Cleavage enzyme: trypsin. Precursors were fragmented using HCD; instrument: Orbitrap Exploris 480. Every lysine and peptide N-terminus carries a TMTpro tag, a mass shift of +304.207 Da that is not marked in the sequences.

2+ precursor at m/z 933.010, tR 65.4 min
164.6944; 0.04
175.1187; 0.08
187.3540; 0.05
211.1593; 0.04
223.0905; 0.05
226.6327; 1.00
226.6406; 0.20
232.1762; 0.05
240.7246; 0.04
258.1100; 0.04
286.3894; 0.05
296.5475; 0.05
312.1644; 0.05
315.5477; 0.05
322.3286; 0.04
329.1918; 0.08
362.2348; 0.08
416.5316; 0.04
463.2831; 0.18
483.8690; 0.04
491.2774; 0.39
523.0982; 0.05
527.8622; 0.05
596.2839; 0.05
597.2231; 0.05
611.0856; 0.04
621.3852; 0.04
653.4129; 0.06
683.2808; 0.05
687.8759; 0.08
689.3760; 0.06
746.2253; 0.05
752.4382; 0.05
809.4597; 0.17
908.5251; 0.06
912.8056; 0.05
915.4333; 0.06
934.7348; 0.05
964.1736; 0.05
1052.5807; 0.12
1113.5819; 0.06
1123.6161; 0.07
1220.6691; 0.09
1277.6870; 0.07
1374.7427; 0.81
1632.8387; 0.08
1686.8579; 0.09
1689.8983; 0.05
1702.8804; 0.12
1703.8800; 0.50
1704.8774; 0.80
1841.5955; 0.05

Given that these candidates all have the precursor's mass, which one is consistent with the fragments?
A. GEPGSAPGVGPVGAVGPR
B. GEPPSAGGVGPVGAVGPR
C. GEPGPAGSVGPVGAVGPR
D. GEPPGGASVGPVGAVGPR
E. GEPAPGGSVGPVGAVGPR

Which one? C, GEPGPAGSVGPVGAVGPR. How many b and y ions match? 12 for A, 11 for B, 14 for C, 12 for D and 12 for E.

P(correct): 99%
Peaks accounted for: 175.1187 [y1]; 312.1644 [y3-NH3]; 329.1918 [y3]; 362.2348 [b1]; 463.2831 [a2]; 491.2774 [b2]; 687.8759 [y16++]; 752.4382 [y8]; 809.4597 [y9]; 908.5251 [y10]; 1052.5807 [y12]; 1113.5819 [b10]; 1123.6161 [y13]; 1220.6691 [y14]; 1277.6870 [y15]; 1374.7427 [y16]